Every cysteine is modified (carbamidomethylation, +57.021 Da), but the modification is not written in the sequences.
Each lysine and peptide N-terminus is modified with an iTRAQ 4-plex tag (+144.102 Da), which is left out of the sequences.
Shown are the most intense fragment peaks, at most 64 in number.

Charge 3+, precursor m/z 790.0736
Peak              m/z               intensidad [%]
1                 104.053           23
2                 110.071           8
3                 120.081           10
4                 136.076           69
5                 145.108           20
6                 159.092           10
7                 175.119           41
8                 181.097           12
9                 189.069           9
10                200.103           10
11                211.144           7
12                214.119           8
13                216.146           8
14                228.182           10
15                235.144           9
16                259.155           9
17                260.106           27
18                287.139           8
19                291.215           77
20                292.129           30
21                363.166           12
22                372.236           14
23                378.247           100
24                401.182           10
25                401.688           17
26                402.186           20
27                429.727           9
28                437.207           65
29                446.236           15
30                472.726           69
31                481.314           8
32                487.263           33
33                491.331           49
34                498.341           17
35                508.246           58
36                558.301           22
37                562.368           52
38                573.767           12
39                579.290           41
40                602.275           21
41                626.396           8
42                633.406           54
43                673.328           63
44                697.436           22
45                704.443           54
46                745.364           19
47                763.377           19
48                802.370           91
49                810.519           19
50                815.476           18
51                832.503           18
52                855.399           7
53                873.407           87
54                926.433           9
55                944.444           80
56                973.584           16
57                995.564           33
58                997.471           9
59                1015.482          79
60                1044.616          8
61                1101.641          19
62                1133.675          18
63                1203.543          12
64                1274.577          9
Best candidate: NIN[Deamidated]ADEAAAMGAVYQAAALSK
Assignment confidence: highly likely, 95%
Modified residues: deamidation on N3
Molecular formula: C96[13C]6H166N26[15N]2O34S
Precursor mass error: +0.2 ppm
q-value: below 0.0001
Source protein: Hypoxia up-regulated protein 1 (Hyou1, Q9JKR6)
Residues: 408-428
Observed mass: 2367.199 Da
Order not fixed by the main ion series: M10-G11
What each peak is: 378.25 = y2, 802.37 = b6, 873.41 = b7, 944.44 = b8, 1015.48 = b9, 291.22 = y1, 136.08 = Imm-Y, 673.33 = b5, 633.41 = y5, 704.44 = y6, 562.37 = y4, 491.33 = y3, 995.56 = y8, 487.26 = b3, 292.13 = int(YQ), 260.11 = int(AMG), 104.05 = Imm-M, 558.30 = b4, 145.11 = intact tag, 815.48 = y7-NH3, 832.50 = y7, 372.24 = b2, 363.17 = int(YQA), 1203.54 = b11, 200.10 = int(QA), 259.16 = b1, 997.47 = b9-H2O, 1274.58 = b12, 926.43 = b8-H2O, 189.07 = int(MG), 214.12 = int(AAA), 855.40 = b7-H2O

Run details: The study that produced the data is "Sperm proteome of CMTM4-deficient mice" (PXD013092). Organism: Mus musculus. Sample details: material: sperm; itraq mix: Cmtm4 knockout and wild type. The protein sample was treated with trypsin for digestion. The experiment used Q Exactive as its mass spectrometer.